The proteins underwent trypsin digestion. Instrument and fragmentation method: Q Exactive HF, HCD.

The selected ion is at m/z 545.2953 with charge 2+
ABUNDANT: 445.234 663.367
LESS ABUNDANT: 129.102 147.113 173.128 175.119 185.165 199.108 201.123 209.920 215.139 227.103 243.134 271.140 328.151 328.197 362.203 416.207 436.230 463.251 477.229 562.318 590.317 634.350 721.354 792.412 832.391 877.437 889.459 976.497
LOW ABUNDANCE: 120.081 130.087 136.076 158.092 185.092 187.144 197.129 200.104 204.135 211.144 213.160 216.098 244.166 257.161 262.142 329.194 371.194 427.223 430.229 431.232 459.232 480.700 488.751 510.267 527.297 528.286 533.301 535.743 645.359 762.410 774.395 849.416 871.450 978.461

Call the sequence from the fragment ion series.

At charge 2+, a precursor m/z of 545.2953 gives a neutral mass of 1088.576 Da.

y series, C-terminal end first, starting from the mass of water plus a proton (19.018):
y1 147.113: +128.095 = K
y2 204.135: +57.022 = G
y4 362.203: +158.068 = a gap consistent with A + S, or G + T
y5 463.251: +101.048 = T
y6 562.318: +99.067 = V
y7 663.367: +101.049 = T
y8 792.412: +129.045 = E
y9 889.459: +97.047 = P
y10 976.497: +87.038 = S
Final y -> MH+: 113.09 = L/I

b ladder (N-terminus first), start = proton (1.007):
b2 201.123: +200.116 = a gap consistent with L/I + S, or T + V
b4 427.223: +226.100 = a gap consistent with E + P

Reading, N- to C-terminus: LSPETVT<gap 158.068>GK (unresolved stretches are given as masses). L stands for leucine or isoleucine, which have the same mass.

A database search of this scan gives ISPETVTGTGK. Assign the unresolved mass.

158.068: GT, 158.069 by calculation
Its calculated mass is 1088.571 Da, and the precursor gives 1088.576.

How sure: 99%
Peak labels: y1-H2O (129.10); y1-NH3 (130.09); y1 (147.11); a2 (173.13); internal-SP (185.09); internal-PE-CO (199.11); b2 (201.12); y2 (204.14); internal-GTG (216.10); internal-PE (227.10); internal-PET (328.15); y4 (362.20); b4 (427.22); y9-H2O²⁺ (436.23); y9²⁺ (445.23); y5 (463.25); y10²⁺ (488.75); y6 (562.32); y7-H2O (645.36); y7 (663.37); y8-H2O (774.40); y8 (792.41); y9-H2O (871.45); y9 (889.46); y10 (976.50)